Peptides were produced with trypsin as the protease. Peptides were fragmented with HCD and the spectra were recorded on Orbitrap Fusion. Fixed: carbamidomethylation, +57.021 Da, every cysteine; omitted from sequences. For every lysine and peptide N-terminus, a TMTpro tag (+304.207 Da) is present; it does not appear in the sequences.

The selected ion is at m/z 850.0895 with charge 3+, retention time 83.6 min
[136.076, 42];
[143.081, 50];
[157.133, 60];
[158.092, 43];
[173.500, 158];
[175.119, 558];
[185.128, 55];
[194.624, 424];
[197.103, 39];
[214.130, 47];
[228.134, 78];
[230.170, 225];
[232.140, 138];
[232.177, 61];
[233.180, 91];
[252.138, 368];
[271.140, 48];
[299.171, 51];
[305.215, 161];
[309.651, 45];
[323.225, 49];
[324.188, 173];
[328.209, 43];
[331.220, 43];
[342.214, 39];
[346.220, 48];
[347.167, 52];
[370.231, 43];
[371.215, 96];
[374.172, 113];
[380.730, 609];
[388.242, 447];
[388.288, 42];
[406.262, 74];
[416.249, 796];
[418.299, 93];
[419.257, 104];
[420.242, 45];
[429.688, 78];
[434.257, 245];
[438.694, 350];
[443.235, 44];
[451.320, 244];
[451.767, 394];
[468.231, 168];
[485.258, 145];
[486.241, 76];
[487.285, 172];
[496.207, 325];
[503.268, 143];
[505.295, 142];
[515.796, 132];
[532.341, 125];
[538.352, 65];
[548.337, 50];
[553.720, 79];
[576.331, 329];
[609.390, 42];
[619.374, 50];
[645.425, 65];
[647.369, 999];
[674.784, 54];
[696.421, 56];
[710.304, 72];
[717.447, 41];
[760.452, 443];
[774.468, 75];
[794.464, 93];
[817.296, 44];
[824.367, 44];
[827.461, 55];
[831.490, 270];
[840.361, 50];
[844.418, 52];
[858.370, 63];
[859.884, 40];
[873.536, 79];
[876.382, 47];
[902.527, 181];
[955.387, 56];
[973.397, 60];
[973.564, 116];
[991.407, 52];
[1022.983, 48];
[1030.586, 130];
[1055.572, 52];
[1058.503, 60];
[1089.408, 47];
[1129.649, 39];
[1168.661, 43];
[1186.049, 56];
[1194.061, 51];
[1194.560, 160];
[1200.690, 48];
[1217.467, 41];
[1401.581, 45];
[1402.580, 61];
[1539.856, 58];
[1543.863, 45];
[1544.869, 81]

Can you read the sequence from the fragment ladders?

The neutral mass calculated from the precursor m/z 850.0895 and charge 3+ is 2547.247 Da.

y ladder as read from the C-terminus, with water plus a proton (19.018) as the base:
y1 175.119: +156.101 = R
y2 331.220: +156.101 = R
y3 388.242: +57.022 = G
y4 503.268: +115.026 = D
y 876.382: +373.114 = a stretch that the mass alone does not identify
y 991.407: +115.025 = D
Beyond the last y ion, up to the whole peptide (MH+): 1556.85 = a stretch that the mass alone does not identify

b series (read from the N-terminus; start 1.007, a proton):
b1 434.257: +433.250 = E with the terminal +304.21
b2 505.295: +71.038 = A
b3 576.331: +71.036 = A
b4 647.369: +71.038 = A
b5 760.452: +113.083 = L/I
b6 831.490: +71.038 = A
b7 902.527: +71.037 = A
b8 973.564: +71.037 = A
b9 1030.586: +57.022 = G
b10 1129.649: +99.063 = V
b11 1200.690: +71.041 = A

The complement of y 991.407 lies 357.16 from b 1200.690: a stretch that the mass alone does not identify

Putting the steps together: EAAALAAAGVA[357.16]D[373.114]DGRR. This is not a full sequence. Leu and Ile weigh the same, so both are written L.

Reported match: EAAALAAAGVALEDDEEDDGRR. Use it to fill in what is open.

LED accounts for the 357.16 gap (calc. 357.154).
EED accounts for the 373.114 gap (calc. 373.112).
Total: 2547.237 Da calculated, 2547.247 Da from the precursor.

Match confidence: 99%
Matched peaks: AA internal at 143.081, AL-28 internal at 157.133, y1-17 at 158.092, y1 at 175.119, AL internal at 185.128, y3^2+ at 194.624, GR internal at 214.130, AGV internal at 228.134, y4^2+ at 252.138, AAAG internal at 271.140, AAGV internal at 299.171, tag ion at 305.215, y5^2+ at 309.651, y2 at 331.220, y3-18 at 370.231, y3-17 at 371.215, y6^2+ at 374.172, y3 at 388.242, a1 at 406.262, y7-18^2+ at 429.688, b1 at 434.257, y7^2+ at 438.694, y4-18 at 485.258, y4-17 at 486.241, b2-18 at 487.285, y8^2+ at 496.207, y4 at 503.268, b2 at 505.295, a3 at 548.337, y9^2+ at 553.720, b3 at 576.331, a4 at 619.374, b4 at 647.369, y11^2+ at 674.784, y12^2+ at 710.304, b5 at 760.452, b6 at 831.490, precursor-17^3+ at 844.418, y7-18 at 858.370, y7 at 876.382, b7 at 902.527, y8-18 at 973.397, b8 at 973.564, y8 at 991.407, b9 at 1030.586, y9-17 at 1089.408, b10 at 1129.649, b11 at 1200.690, y10-18 at 1217.467, y12-18 at 1401.581, y12-17 at 1402.580